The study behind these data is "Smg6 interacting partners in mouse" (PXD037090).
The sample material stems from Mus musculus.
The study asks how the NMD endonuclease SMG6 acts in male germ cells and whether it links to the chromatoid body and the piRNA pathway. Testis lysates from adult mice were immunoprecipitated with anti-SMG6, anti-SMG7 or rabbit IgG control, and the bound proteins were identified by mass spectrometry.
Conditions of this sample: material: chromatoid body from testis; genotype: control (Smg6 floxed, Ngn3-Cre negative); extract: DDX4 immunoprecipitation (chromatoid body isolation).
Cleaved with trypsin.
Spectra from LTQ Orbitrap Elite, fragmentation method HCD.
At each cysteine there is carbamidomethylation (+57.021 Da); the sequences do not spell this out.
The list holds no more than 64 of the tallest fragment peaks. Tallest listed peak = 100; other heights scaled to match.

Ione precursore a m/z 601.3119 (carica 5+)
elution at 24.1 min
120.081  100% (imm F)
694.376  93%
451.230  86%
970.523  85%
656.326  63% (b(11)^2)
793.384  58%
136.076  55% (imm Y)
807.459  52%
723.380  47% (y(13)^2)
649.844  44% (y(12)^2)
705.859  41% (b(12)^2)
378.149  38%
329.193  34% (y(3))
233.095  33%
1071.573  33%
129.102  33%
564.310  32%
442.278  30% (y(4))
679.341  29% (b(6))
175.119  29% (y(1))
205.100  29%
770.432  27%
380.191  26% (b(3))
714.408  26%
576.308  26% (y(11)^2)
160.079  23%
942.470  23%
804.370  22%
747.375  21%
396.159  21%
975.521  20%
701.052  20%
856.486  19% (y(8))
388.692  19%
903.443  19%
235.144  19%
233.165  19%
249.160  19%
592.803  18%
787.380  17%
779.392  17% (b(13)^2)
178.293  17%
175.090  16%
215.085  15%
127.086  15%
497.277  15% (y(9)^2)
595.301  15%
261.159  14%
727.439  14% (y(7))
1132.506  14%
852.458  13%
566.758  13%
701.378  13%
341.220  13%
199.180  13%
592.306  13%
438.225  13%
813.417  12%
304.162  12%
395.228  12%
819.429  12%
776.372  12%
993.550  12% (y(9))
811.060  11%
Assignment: IEHVAEANRYQVFFFGTHETALLGPR
Conf.: 99%
Molecular formula: C138H204N38O38; Theoretical neutral mass: 3001.5199 Da; Share of listed intensity explained: 34%; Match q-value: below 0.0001; Observed mass: 3001.523 Da; Stretches of unproven order: I1-H3, V4-E6, A7-Q11, G16-T17, T20-L22, G24-P25